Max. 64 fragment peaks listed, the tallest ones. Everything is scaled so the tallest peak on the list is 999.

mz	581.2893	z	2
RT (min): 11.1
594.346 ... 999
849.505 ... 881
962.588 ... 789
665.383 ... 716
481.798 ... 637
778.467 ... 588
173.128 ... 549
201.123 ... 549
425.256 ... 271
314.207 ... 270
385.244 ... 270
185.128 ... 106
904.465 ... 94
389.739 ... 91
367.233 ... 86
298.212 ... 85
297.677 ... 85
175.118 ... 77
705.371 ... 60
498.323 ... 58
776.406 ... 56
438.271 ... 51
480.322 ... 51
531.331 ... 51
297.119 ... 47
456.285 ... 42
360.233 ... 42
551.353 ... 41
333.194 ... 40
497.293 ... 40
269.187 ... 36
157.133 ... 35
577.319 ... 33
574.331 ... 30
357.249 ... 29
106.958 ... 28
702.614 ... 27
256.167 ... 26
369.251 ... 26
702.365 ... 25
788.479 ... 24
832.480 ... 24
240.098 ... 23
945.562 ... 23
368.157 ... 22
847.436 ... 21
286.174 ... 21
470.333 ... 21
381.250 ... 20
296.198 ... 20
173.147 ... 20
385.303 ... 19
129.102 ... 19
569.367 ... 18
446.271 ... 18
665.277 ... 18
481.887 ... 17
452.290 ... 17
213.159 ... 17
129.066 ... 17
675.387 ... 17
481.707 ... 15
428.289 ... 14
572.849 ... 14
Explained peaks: 175.118 -> y1 +R, 446.271 -> y4 +TAV, 574.331 -> y5 +Q, 705.371 -> y6 +M, 776.406 -> y7 +A, 847.436 -> y8 +A, 904.465 -> y9 +G, 240.098 -> b2-H2O, 297.119 -> b3-H2O, 368.157 -> b4-H2O
Proposed sequence: EQGAAMQTAVR [90%]
Chemical formula: C46H80N16O17S
Theoretical neutral mass: 1160.5608 Da
Precursor mass error: +2.8 ppm
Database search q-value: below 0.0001
Protein match: Hydroxyethylthiazole kinase (thiM, B2UP55)
Position in protein: 78-88
Taxon: Akkermansia muciniphila
Observed mass: 1160.564 Da
Stretches of unproven order: E1-Q2, T8-V10
Looks chimeric with: TVIALAPHGKR [z=2] - 201.123 -> b2, 314.207 -> b3, 360.233 -> y3, 385.244 -> b4, 497.293 -> y4, 569.367 -> b6, 594.346 -> y5, 665.383 -> y6, 778.467 -> y7, 849.505 -> y8, 962.588 -> y9

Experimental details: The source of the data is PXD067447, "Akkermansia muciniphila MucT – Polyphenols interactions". This sample is of Akkermansia muciniphila ATCC BAA-835 origin. Sample details: strain: MucT (ATCC BAA-835); material: cells; medium: basal medium; treatment: vehicle control; time: 12 h. Enzymatic digestion was performed using trypsin. Spectra from Orbitrap Exploris 480, fragmentation method HCD.